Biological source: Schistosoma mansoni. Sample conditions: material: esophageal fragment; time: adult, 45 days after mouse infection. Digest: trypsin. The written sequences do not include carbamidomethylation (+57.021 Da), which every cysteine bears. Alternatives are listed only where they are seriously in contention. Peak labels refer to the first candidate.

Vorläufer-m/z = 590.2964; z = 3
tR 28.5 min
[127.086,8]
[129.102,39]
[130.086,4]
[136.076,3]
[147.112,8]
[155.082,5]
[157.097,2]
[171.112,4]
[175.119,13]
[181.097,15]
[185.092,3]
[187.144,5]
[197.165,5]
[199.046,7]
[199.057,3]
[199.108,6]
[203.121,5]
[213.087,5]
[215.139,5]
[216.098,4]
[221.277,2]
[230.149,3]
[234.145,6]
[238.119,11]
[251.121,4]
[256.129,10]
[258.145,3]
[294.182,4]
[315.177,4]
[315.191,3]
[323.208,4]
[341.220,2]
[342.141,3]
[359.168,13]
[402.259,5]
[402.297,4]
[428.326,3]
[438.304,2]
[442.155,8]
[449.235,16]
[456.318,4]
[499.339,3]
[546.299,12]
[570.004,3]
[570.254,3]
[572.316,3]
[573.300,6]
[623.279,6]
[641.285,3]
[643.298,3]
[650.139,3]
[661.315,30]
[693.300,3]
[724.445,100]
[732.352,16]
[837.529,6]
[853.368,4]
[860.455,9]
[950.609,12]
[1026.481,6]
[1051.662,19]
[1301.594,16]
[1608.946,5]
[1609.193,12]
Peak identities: y(1) +K 147.112, y(2) +S 234.145, y(4) +SQ 449.235, y(6) +PD 661.315, y(7) +A 732.352, y(8) +K 860.455, y(12) 1301.594, b(2) +VG 157.097, y(1)-NH3 130.086, y(6)-H2O 643.298, a(2) 129.102, int. GPT-H2O 238.119, int. GPT 256.129, int. PDND 442.155, int. PDNDK 570.254, int. PDNDKA 641.285
Candidate peptides:
  VGPTIPDNDKAPDSQSK, probability 0.99
Modifications: none | Formula: C74H121N21O29 | Precursor error: +2.0 ppm | Residues the ladder does not order: V1-G2, P3-I5, P6-D9, P12-D13, S14-Q15